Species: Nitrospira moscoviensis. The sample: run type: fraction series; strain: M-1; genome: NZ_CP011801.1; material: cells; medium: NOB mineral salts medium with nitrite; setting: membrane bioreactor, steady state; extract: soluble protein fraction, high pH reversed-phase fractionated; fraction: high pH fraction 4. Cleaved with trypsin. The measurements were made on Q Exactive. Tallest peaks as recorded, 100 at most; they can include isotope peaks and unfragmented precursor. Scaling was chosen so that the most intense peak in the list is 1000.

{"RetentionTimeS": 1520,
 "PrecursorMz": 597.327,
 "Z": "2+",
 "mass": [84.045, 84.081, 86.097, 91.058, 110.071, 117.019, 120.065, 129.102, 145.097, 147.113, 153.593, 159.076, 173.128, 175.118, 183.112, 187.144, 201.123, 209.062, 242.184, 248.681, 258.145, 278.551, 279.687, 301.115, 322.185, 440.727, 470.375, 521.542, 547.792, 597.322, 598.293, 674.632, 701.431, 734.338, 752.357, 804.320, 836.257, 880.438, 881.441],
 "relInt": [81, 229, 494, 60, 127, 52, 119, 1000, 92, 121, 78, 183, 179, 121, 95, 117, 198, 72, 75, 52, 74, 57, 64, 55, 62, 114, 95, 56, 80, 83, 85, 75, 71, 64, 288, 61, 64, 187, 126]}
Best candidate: VTIKGENFGTK
How sure: 99%
Elemental formula: C53H88N14O17; Organism: Nitrospira moscoviensis; Precursor neutral mass: 1192.639 Da
Ions assigned:
- E-H2O immonium, 84.045
- K-NH3 immonium, 84.081
- L/I immonium, 86.097
- y1-H2O, 129.102
- y1, 147.113
- a2, 173.128
- b2-H2O, 183.112
- b2, 201.123
- int(GEN), 301.115
- y8++, 440.727
- y10++, 547.792
- y7-H2O, 734.338
- y7, 752.357
- y8, 880.438
- y8 isotope, 881.441